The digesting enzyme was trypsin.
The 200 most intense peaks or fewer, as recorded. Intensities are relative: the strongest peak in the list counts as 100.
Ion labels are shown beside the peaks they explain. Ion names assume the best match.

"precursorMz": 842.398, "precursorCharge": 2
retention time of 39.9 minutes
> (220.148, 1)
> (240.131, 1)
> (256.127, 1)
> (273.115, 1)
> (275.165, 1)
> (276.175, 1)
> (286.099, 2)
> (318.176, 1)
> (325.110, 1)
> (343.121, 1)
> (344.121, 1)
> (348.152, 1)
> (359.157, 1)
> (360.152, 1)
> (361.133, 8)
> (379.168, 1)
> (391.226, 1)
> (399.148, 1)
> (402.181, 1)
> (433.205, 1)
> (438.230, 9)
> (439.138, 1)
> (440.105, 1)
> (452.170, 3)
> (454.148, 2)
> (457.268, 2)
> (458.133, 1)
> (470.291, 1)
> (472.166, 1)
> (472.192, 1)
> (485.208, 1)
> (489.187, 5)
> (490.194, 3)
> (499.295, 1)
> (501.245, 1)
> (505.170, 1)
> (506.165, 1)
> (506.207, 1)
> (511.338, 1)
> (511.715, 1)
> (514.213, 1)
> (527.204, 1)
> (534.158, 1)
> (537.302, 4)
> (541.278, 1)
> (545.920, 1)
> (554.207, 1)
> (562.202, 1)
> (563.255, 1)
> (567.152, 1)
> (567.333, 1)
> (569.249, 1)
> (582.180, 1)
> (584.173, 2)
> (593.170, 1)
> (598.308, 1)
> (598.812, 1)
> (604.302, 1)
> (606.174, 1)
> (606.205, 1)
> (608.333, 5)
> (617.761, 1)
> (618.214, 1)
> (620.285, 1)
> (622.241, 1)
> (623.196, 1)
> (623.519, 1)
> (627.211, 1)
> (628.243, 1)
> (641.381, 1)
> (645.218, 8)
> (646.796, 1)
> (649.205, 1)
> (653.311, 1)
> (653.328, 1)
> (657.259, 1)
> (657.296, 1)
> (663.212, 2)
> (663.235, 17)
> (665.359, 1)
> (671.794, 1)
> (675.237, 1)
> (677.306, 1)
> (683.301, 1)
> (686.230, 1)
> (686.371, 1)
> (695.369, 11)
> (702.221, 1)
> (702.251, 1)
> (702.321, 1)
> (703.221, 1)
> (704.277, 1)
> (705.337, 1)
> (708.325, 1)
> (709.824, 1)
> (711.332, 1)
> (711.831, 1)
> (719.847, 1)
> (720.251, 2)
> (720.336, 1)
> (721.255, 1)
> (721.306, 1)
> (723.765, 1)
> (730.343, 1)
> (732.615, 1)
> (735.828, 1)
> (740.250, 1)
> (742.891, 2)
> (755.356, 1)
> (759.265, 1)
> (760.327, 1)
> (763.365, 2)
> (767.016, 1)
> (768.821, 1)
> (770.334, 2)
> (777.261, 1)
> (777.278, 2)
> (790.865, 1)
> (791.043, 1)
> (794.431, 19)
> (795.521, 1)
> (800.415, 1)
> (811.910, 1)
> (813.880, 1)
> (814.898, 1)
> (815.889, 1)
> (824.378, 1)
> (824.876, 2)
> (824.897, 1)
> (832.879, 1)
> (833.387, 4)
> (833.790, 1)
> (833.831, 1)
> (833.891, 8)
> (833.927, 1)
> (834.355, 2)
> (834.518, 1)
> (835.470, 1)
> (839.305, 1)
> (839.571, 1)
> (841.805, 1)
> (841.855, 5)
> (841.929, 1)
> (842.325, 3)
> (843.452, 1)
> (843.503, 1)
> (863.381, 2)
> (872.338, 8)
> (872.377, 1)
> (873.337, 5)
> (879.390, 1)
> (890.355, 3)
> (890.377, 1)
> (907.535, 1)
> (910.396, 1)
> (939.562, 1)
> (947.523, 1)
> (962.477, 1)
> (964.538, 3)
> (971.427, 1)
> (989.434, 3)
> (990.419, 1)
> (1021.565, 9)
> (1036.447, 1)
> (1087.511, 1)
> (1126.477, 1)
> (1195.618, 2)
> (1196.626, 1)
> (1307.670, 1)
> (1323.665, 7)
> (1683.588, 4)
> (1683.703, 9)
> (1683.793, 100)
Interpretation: no confident match